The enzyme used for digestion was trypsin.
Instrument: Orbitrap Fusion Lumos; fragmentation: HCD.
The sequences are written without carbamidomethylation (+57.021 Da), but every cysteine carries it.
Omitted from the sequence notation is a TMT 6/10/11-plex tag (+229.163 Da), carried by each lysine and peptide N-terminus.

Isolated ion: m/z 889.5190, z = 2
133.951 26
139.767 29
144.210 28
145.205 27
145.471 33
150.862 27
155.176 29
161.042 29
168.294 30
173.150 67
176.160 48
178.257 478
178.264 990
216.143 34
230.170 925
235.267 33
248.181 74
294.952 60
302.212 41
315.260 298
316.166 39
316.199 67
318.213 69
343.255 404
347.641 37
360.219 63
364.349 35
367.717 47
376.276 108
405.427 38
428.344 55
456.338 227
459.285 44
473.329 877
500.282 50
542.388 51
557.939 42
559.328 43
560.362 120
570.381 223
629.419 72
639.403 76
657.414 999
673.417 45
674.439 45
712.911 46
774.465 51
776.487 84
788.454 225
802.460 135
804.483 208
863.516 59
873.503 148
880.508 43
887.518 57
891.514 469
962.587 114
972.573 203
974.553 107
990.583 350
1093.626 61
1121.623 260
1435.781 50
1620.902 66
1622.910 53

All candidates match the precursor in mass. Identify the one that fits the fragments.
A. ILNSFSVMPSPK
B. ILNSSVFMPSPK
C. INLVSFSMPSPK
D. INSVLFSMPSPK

A, sequence ILNSFSVMPSPK.

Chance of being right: 0.99
Marked peaks:
y1	376.276
y2	473.329
y3	560.362
y5	788.454
y6	887.518
y7	974.553
y11	1435.781
b1	343.255
b2	456.338
b3	570.381
b4	657.414
b5	804.483
b6	891.514
b7	990.583
b8	1121.623
b4-H2O	639.403
b6-H2O	873.503
b7-H2O	972.573
a1	315.260
a2	428.344
a3	542.388
a4	629.419
a5	776.487
a6	863.516
a7	962.587
a8	1093.626
prec-H2O^2+	880.508
whole tag	230.170